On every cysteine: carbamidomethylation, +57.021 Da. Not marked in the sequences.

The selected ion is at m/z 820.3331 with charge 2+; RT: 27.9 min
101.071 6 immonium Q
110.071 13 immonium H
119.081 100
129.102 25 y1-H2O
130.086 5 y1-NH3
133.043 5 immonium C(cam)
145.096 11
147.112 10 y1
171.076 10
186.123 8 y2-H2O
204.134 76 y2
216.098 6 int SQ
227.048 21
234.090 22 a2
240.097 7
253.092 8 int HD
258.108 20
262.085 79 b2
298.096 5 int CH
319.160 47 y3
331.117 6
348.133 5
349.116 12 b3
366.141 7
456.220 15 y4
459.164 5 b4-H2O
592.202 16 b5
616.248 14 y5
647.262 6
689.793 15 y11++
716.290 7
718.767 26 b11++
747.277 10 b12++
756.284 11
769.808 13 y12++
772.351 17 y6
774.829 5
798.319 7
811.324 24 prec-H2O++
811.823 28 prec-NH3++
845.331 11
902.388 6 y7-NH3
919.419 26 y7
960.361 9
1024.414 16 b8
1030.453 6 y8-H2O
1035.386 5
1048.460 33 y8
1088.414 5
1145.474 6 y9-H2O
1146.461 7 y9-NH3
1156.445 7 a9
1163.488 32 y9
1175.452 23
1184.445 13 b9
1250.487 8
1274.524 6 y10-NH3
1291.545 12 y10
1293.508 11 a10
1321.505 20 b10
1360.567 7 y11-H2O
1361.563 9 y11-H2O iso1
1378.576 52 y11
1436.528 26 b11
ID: TCSQDEFRCHDGK (99%)
Modifications: only the fixed ones | Chemical formula: C64H98N22O25S2 | Error: +0.1 ppm | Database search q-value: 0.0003 | Source protein: Low-density lipoprotein receptor (LDLR, P01130) | Residues: 108-120 | Species: Homo sapiens | Neutral mass: 1638.652 Da | Stretches of unproven order: none

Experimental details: Species sampled: Homo sapiens. Recorded for this sample: material: cultured cells incubated with human plasma; treatment: human plasma and biotin (TurboID proximity labeling); extract: streptavidin pull-down of biotinylated proteins. Proteolytic enzyme: trypsin. Spectra were acquired by HCD fragmentation; the instrument was Q Exactive.